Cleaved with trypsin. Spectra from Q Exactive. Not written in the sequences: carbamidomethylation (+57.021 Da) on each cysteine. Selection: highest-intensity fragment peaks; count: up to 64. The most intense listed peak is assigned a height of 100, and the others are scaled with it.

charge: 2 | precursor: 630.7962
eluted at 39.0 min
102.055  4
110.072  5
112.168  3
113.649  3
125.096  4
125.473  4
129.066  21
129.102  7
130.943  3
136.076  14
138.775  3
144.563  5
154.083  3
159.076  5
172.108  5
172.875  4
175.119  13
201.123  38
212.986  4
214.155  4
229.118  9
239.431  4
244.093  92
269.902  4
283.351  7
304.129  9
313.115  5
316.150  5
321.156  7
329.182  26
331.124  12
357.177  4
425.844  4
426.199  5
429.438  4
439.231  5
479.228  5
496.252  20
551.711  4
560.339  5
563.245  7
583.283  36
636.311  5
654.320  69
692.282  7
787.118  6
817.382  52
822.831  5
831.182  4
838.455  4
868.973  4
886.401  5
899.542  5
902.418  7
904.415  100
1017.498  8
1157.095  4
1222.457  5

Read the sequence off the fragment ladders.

The precursor's neutral mass is 1259.578 Da, given m/z 630.7962 and charge 2+.

Beginning at water plus a proton (19.018), read the y ions from the C-terminus:
y1 175.119: +156.101 = R
y3 439.231: +264.112 = a mass that would fit T + Y
y4 496.252: +57.021 = G
y5 583.283: +87.031 = S
y6 654.320: +71.037 = A
y7 817.382: +163.062 = Y
y8 904.415: +87.033 = S
y9 1017.498: +113.083 = L/I
From the last y ion to the whole peptide (MH+): 243.09 = a mass that would fit D + Q, or E + N, or G + W

The b series is read from the N-terminus and starts from a proton (1.007):
b 129.066: +128.059 = a mass that would fit Q, or A + G
b 244.093: +115.027 = D
b 357.177: +113.084 = L/I

That gives [gap 128.059]DLSYASG[gap 264.112]R; these steps do not settle the rest. Any L could be I.

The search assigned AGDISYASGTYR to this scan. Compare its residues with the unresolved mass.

Gap 128.059 -> AG (128.059)
Gap 264.112 -> TY (264.111)
The whole peptide comes to 1259.578 Da, against 1259.578 measured.

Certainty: almost certain
Ion assignments:
904.415 → y8
244.093 → b3
654.320 → y6
817.382 → y7
201.123 → internal IS
583.283 → y5
329.182 → a4
129.066 → b2
496.252 → y4
136.076 → imm Y
175.119 → y1
229.118 → internal DI
1017.498 → y9
321.156 → y2-NH3
159.076 → internal AS
426.199 → b5-H2O
439.231 → y3
479.228 → y4-NH3
886.401 → y8-H2O
636.311 → y6-H2O
316.150 → internal DIS
357.177 → b4